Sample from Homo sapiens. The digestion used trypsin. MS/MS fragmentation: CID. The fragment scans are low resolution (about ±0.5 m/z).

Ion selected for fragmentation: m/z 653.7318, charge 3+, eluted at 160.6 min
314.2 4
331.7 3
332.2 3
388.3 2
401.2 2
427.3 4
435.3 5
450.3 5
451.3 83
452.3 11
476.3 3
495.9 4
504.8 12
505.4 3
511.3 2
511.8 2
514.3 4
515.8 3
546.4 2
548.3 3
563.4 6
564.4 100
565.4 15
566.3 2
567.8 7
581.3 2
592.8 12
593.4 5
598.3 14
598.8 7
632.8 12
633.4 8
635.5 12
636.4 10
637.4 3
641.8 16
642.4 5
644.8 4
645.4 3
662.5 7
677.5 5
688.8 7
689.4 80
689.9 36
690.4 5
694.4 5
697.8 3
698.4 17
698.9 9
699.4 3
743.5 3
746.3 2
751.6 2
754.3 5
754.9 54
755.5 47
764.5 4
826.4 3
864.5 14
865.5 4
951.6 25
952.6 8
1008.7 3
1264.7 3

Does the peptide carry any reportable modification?
Yes: a TMTpro tag on the N-terminus and a TMTpro tag on K12.

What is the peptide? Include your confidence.
(+304.21)-EFLGLSPFSLIK(+304.21) (firm)

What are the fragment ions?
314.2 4 unassigned
331.7 3 unassigned
332.2 3 unassigned
388.3 2 unassigned
401.2 2 unassigned
427.3 4 unassigned
435.3 5 unassigned
450.3 5 unassigned
451.3 83 y1
452.3 11 y1 iso1
476.3 3 b6++
495.9 4 unassigned
504.8 12 y6++
505.4 3 unassigned
511.3 2 unassigned
511.8 2 unassigned
514.3 4 unassigned
515.8 3 unassigned
546.4 2 y2-H2O
548.3 3 y7++
563.4 6 b2-H2O
564.4 100 y2
565.4 15 y2 iso1
566.3 2 unassigned
567.8 7 unassigned
581.3 2 b2
592.8 12 unassigned
593.4 5 unassigned
598.3 14 b8++
598.8 7 unassigned
632.8 12 b9-H2O++
633.4 8 unassigned
635.5 12 unassigned
636.4 10 unassigned
637.4 3 unassigned
641.8 16 b9++
642.4 5 unassigned
644.8 4 unassigned
645.4 3 unassigned
662.5 7 unassigned
677.5 5 y3
688.8 7 unassigned
689.4 80 b10-H2O++
689.9 36 y10++
690.4 5 unassigned
694.4 5 b3
697.8 3 unassigned
698.4 17 b10++
698.9 9 unassigned
699.4 3 unassigned
743.5 3 unassigned
746.3 2 unassigned
751.6 2 b4
754.3 5 unassigned
754.9 54 b11++
755.5 47 unassigned
764.5 4 y4
826.4 3 unassigned
864.5 14 b5
865.5 4 b5 iso1
951.6 25 b6
952.6 8 b6 iso1
1008.7 3 y6
1264.7 3 b9-H2O

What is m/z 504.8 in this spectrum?
You are looking at y6++ at m/z 504.8, which corresponds to the last 6 residues (PFSLIK), charge 2+.

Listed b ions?
b2, b3, b4, b5, b6, b8, b9, b10 and b11.

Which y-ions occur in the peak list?
y1, y2, y3, y4, y6, y7 and y10.

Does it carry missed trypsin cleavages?
Missed cleavages: none.